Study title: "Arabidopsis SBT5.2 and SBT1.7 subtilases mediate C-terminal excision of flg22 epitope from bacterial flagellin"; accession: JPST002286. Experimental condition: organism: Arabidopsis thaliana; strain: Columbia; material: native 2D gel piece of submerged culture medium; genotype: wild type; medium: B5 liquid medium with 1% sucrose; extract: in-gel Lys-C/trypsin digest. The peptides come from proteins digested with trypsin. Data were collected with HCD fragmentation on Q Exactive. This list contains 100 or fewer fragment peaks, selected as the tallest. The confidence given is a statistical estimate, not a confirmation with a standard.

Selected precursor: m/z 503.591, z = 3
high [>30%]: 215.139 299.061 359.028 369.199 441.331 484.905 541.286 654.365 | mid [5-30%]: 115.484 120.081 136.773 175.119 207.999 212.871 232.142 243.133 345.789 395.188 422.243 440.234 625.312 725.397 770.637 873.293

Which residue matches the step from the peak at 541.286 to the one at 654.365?
Subtraction gives 113.079, which matches the residue mass of leucine or isoleucine (L/I) (113.084).

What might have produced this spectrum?
LEQGGANNAITAHGR (99%)

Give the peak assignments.
| m/z | ion |
|---|---|
| 175.119 | y1 |
| 215.139 | a2 |
| 232.142 | y2 |
| 243.133 | b2 |
| 369.199 | y3 |
| 440.234 | y4 |
| 541.286 | y5 |
| 625.312 | y13-NH3++ |
| 654.365 | y6 |
| 725.397 | y7 |